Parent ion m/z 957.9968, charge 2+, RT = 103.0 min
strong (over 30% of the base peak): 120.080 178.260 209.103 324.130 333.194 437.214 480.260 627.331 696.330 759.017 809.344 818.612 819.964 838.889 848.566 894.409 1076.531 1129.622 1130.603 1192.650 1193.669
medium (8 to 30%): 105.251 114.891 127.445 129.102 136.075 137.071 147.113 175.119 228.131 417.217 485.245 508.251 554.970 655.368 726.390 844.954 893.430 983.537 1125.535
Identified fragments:
m/z 147.113: y1 +K
m/z 333.194: y2 +W
m/z 480.260: y3 +F
m/z 627.331: y4 +F
m/z 726.390: y5 +V
m/z 1192.650: y10
m/z 209.103: b2 +AH
m/z 324.130: b3 +D
m/z 437.214: b4 +I
m/z 508.251: b5 +A
m/z 129.102: y1-H2O
m/z 120.080: immonium F
Match: AHDIATNPNAAIVFFWK (very high)
Error: +0.1 ppm
Share of listed intensity explained: 39%
Measured neutral mass: 1913.979 Da

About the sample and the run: Enzymatic digestion was performed using trypsin. Fragmentation was carried out by HCD.